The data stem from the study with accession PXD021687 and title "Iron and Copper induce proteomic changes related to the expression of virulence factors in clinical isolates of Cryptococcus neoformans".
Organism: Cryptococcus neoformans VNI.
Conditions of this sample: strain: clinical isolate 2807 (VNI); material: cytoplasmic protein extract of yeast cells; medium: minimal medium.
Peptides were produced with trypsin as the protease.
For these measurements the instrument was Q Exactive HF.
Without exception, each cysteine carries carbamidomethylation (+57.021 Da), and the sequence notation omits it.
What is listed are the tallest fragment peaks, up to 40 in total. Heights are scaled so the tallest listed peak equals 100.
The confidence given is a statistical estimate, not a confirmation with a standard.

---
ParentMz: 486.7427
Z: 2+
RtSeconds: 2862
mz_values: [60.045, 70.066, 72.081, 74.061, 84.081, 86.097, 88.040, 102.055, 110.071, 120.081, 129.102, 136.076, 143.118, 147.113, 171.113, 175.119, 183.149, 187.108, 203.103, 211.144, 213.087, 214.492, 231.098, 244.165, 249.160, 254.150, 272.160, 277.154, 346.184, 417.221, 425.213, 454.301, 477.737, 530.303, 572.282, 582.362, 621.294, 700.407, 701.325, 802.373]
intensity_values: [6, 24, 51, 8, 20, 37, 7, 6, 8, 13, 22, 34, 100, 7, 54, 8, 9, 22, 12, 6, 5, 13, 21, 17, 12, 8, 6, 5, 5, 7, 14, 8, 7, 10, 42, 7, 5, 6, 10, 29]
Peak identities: {"60.045": "Imm-S", "72.081": "Imm-V", "74.061": "Imm-T", "102.055": "Imm-E", "120.081": "Imm-F", "136.076": "Imm-Y", "143.118": "a2", "171.113": "b2", "175.119": "y1", "203.103": "internal TE-CO", "213.087": "internal TE-H2O", "231.098": "internal TE", "244.165": "a3", "254.150": "b3-H2O", "272.160": "b3", "425.213": "y3", "477.737": "p-H2O++", "572.282": "y4", "701.325": "y5", "802.373": "y6"}
Interpretation: AVTEFSYR (very high)
Modified residues: none; Molecular formula: C44H65N11O14; Share of listed intensity explained: 65%; Backbone bonds with an ion: 5 of 7; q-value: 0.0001; Order taken from the database: A1-V2, S6-Y7